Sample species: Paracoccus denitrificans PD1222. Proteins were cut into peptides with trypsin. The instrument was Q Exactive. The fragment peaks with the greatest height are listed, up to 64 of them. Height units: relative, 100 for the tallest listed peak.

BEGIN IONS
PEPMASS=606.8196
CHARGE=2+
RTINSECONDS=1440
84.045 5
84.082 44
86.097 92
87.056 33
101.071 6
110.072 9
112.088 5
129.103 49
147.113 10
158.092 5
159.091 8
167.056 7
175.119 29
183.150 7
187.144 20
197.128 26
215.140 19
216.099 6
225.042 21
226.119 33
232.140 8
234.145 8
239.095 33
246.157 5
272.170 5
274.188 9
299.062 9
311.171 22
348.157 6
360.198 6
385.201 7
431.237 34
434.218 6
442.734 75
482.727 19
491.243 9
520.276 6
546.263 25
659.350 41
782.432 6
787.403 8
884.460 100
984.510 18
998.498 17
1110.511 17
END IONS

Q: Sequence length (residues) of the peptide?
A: The peptide has 11 residues.

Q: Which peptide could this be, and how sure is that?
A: LTNPQLDAQGR (high)

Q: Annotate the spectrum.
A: y1+ = 175.119, y2+ = 232.140, y3+ = 360.198, y4+ = 431.237, y5+ = 546.263, y6+ = 659.350, y7+ = 787.403, y8+ = 884.460, y8++ = 442.734, y9+ = 998.498, b2+ = 215.140, y1-NH3+ = 158.092, y7-H2O++ = 385.201, y8-NH3++ = 434.218, y9-NH3++ = 491.243, b2-H2O+ = 197.128, b3-H2O+ = 311.171, a2+ = 187.144, TN internal = 216.099, PQ internal = 226.119, immonium Q-NH3 = 84.045, immonium L/I = 86.097, immonium N = 87.056, immonium Q = 101.071, immonium R-NH3 = 112.088

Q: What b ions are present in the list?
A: b2.

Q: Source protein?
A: Translocation and assembly module TamB C-terminal domain-containing protein (Pden_2678, A1B5H1), residues 685 to 695.

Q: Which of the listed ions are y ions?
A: y1, y2, y3, y4, y5, y6, y7, y8 and y9.

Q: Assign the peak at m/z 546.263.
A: The peak at m/z 546.263 is assigned to y5+, which represents the last 5 residues (DAQGR), charge 1+.